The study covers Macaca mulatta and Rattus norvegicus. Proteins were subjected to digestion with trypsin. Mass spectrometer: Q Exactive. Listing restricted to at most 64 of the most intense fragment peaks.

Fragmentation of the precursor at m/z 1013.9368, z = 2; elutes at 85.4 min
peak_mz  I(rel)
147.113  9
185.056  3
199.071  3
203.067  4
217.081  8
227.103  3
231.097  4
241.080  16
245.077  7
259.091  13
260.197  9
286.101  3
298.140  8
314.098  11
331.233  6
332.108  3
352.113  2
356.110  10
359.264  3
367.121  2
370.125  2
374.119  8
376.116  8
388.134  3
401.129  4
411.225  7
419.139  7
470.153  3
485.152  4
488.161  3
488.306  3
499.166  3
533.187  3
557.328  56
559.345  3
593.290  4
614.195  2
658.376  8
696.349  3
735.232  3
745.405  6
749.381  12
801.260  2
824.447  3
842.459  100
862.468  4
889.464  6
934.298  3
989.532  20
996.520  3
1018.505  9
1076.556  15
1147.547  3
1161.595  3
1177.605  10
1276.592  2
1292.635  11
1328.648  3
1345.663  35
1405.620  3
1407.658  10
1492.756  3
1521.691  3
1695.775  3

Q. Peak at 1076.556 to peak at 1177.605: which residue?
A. Observed difference: 101.049. Matching residue: threonine (T). Residue mass: 101.048.

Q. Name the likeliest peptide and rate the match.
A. DSESSNDDTSFPSTPEAIK
Match probability: 99%
Could also be: -

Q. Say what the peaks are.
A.
147.113: y1
185.056: b2-H2O
199.071: internal SE-H2O
203.067: b2
217.081: internal SE
227.103: internal PE
260.197: y2
298.140: internal PEA
314.098: b3-H2O
331.233: y3
332.108: b3
401.129: b4-H2O
411.225: internal PEAI
419.139: b4
488.161: b5-H2O
557.328: y5
658.376: y6
735.232: b7
745.405: y7
824.447: y8-H2O
842.459: y8
934.298: b9-NH3
989.532: y9
1076.556: y10
1177.605: y11
1292.635: y12
1407.658: y13
1521.691: y14
1695.775: y16
Probably mixed in: EEDEEEEEDDEEEEEEEDSQAEVLK/3 at m/z 1014.38, with b2 259.091, y3 359.264, b3 374.119, y4 488.306, y5 559.345, y8 889.464, y9 1018.505, y10 1147.547, y11 1276.592, y12 1405.620